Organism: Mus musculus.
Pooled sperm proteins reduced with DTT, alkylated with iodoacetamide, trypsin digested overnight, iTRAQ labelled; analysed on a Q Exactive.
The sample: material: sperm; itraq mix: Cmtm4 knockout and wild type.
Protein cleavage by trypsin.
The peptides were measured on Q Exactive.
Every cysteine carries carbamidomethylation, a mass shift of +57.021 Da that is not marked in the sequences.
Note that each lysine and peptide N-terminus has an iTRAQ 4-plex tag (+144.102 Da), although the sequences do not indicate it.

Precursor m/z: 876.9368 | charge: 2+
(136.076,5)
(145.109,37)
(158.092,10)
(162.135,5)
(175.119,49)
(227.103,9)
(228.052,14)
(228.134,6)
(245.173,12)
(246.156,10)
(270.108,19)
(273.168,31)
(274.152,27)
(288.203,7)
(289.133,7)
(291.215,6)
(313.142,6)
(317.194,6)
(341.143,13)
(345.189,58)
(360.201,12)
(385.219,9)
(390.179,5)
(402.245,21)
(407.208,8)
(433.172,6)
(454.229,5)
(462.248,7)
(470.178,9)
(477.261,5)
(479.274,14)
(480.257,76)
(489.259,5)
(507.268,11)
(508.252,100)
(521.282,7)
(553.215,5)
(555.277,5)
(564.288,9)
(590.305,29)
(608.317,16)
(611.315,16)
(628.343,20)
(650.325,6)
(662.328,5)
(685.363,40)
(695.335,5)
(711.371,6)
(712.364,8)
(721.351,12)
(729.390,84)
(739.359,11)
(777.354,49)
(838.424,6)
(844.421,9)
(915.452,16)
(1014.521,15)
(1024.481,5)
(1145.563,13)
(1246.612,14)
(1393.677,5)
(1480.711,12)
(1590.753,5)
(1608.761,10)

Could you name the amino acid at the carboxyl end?
Arginine, R.

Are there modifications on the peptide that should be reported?
No, there is none to report.

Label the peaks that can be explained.
145.109 [tag ion], 158.092 [y1-NH3], 175.119 [y1], 227.103 [int(PE)], 228.134 [int(NL)], 245.173 [a1], 273.168 [b1], 288.203 [y2], 341.143 [int(PEN)], 360.201 [b2], 385.219 [y3-NH3], 402.245 [y3], 454.229 [int(PENL)], 479.274 [a3], 489.259 [b3-H2O], 507.268 [b3], 590.305 [b4-H2O], 608.317 [b4], 611.315 [y5-NH3], 628.343 [y5], 712.364 [y6-NH3], 721.351 [b5-H2O], 729.390 [y6], 739.359 [b5], 838.424 [b6], 844.421 [y7], 915.452 [y8], 1014.521 [y9], 1024.481 [b8], 1145.563 [y10], 1246.612 [y11], 1393.677 [y12], 1480.711 [y13]

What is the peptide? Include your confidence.
- QSFTMVADTPENLR, 0.99

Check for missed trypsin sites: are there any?
There are none.